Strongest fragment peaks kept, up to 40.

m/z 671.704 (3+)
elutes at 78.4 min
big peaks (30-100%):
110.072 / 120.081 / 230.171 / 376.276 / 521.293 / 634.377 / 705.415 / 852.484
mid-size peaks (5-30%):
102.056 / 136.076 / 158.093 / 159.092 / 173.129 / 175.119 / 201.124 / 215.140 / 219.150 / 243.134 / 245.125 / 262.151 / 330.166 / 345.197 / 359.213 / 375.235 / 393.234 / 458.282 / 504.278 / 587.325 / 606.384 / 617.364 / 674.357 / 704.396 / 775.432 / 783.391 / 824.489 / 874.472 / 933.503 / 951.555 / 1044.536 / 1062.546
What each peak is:
m/z 175.119: y1
m/z 262.151: y2
m/z 375.235: y3
m/z 504.278: y4
m/z 617.364: y5
m/z 704.396: y6
m/z 775.432: y7
m/z 933.503: y9
m/z 1062.546: y10
m/z 393.234: b1
m/z 521.293: b2
m/z 634.377: b3
m/z 705.415: b4
m/z 852.484: b5
m/z 951.555: b6
m/z 158.093: y1-NH3
m/z 245.125: y2-NH3
m/z 1044.536: y10-H2O
m/z 606.384: a3
m/z 824.489: a5
m/z 173.129: int SL-CO
m/z 201.124: int SL
m/z 215.140: int LE-CO
m/z 243.134: int LE
m/z 330.166: int SLE
m/z 102.056: immonium E
m/z 120.081: immonium F
m/z 136.076: immonium Y
m/z 230.171: intact tag
Possible peptides:
1) [+229.1629]-YQIAFVEGTASLEISR | confident
Modified residues: a TMT 6/10/11-plex tag on the N-terminus | Theoretical neutral mass: 2012.0781 Da | Share of listed intensity explained: 84% | Bond coverage: 14 of 15 | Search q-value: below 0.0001 | Protein's organism: Mus musculus | Order not shown by the fragments: G8-T9

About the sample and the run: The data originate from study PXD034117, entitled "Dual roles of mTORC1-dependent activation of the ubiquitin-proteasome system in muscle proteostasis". Sample species: Mus musculus. Sample details: material: skeletal muscle. Protease: trypsin. Acquisition was done on Q Exactive HF.